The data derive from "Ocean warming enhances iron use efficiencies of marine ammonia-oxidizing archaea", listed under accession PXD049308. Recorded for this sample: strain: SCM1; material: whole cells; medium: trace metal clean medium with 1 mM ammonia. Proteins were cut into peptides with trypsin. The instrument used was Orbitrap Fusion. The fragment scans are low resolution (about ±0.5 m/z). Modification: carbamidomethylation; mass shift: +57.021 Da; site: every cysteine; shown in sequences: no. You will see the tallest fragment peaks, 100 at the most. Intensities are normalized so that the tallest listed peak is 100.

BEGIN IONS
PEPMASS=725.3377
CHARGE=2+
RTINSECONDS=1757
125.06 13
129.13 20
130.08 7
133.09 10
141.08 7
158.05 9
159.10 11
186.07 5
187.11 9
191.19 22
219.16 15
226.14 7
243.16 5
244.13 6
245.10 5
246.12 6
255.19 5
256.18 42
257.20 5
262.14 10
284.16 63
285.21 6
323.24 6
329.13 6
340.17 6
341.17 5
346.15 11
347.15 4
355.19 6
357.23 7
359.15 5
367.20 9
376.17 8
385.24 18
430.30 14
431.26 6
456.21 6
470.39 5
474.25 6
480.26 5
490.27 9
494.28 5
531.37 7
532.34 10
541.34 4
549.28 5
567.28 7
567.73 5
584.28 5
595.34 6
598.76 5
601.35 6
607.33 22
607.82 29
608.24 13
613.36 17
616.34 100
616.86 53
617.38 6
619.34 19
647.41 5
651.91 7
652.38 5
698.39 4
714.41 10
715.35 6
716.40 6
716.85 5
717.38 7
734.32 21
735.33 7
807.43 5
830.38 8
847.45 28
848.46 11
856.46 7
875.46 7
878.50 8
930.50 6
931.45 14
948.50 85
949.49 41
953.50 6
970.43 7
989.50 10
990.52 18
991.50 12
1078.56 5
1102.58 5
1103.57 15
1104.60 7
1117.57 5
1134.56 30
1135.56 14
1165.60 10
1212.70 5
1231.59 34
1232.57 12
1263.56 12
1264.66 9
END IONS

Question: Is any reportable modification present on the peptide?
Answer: Negative.

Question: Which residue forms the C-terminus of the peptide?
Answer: That is aspartate (D).

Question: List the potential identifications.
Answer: FAPWTLDENNKD (near certain, 99%)

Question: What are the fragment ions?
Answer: {"y10^2": 616.34, "y8": 948.50, "y8 M+1": 949.49, "y10": 1231.59, "y9": 1134.56, "y7": 847.45, "a2": 191.19, "y10-H2O^2": 607.33, "y6": 734.32, "y5": 619.34, "b2": 219.16, "y9 M+1": 1135.56, "y8-NH3": 931.45, "y10 M+1": 1232.57, "y7 M+1": 848.46, "W immonium": 159.10, "y2": 262.14, "y4": 490.27, "y7-NH3": 830.38, "y3": 376.17, "y11^2": 651.91, "y6 M+1": 735.33, "y5-H2O": 601.35, "a4": 474.25, "y2-H2O": 244.13, "y8-H2O": 930.50, "y9-NH3": 1117.57, "b6-H2O": 698.39}

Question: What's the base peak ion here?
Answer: The ion y10^2 gives the peak at m/z 616.34; it corresponds to the last 10 residues (PWTLDENNKD), charge 2+.

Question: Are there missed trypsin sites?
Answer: 1 left uncut: after K11.